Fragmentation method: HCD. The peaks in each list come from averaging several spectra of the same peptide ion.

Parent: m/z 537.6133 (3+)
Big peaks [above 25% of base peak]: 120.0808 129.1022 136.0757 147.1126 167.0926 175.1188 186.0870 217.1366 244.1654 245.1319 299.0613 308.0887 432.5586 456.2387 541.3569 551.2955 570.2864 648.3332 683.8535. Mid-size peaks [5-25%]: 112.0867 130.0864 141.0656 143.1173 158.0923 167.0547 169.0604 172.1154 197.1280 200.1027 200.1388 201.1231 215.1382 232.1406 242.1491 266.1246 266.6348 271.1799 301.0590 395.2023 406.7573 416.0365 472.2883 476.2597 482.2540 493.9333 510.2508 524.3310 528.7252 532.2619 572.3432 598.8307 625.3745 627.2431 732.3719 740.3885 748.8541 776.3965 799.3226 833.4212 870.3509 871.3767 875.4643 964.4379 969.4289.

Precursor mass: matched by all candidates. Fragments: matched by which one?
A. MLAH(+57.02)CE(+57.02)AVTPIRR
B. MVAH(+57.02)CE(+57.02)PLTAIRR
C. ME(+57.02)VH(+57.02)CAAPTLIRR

A = MLAH(+57.02)CE(+57.02)AVTPIRR. Series b and y, matched ions: 13 for A, 2 for B and 2 for C.

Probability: 99%
Peak annotations: 112.0867 [immonium R-NH3]; 158.0923 [y1-NH3]; 175.1188 [y1]; 217.1366 [a2]; 245.1319 [b2]; 271.1799 [y4(2+)]; 406.7573 [y7(2+)]; 432.5586 [y10(3+)]; 456.2387 [y11(3+)]; 482.2540 [a4]; 493.9333 [y12(3+)]; 510.2508 [b4]; 524.3310 [y4-NH3]; 541.3569 [y4]; 551.2955 [y9(2+)]; 625.3745 [y5-NH3]; 648.3332 [y10(2+)]; 683.8535 [y11(2+)]; 740.3885 [y12(2+)]; 799.3226 [b6]; 870.3509 [b7]; 969.4289 [b8]